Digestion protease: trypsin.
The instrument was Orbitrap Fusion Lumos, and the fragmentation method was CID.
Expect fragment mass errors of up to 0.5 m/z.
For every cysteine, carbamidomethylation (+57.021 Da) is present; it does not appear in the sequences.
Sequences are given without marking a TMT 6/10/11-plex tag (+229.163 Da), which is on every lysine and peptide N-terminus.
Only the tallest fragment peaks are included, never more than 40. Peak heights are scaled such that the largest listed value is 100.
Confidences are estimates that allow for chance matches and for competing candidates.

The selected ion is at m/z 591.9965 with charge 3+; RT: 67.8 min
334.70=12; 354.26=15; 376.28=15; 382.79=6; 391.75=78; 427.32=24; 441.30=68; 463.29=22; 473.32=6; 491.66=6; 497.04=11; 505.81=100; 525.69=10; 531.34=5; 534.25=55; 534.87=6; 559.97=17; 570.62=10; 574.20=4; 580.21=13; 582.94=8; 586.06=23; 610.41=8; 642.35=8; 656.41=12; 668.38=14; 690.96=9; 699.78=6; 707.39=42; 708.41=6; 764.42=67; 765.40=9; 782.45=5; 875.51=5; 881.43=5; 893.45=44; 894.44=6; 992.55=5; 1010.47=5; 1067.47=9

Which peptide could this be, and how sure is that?
* MIGHNVEGPFSK | near certain

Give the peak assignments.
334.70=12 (b4++); 354.26=15 (y4++); 376.28=15 (y1); 382.79=6 (?); 391.75=78 (b5++); 427.32=24 (?); 441.30=68 (b6++); 463.29=22 (y2); 473.32=6 (?); 491.66=6 (?); 497.04=11 (y7++ or b7-H2O++); 505.81=100 (b7++); 525.69=10 (b8-NH3++ or b8-H2O++); 531.34=5 (b3); 534.25=55 (b8++); 534.87=6 (?); 559.97=17 (?); 570.62=10 (?); 574.20=4 (?); 580.21=13 (?); 582.94=8 (b9++); 586.06=23 (parent-H2O+++); 610.41=8 (y3); 642.35=8 (?); 656.41=12 (b10++); 668.38=14 (b4); 690.96=9 (b11-H2O++); 699.78=6 (b11++); 707.39=42 (y4); 708.41=6 (y4 isotope); 764.42=67 (y5); 765.40=9 (?); 782.45=5 (b5); 875.51=5 (y6-H2O); 881.43=5 (b6); 893.45=44 (y6); 894.44=6 (y6 isotope); 992.55=5 (y7); 1010.47=5 (b7); 1067.47=9 (b8)

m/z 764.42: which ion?
At m/z 764.42: y5, corresponding to the last 5 residues (GPFSK), charge 1+.

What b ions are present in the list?
b3, b4, b5, b6, b7, b8, b9, b10 and b11.

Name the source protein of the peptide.
BLOC-2 complex member HPS3 (HPS3, Q969F9), residues 108 to 119.

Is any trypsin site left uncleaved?
Missed cleavages: none.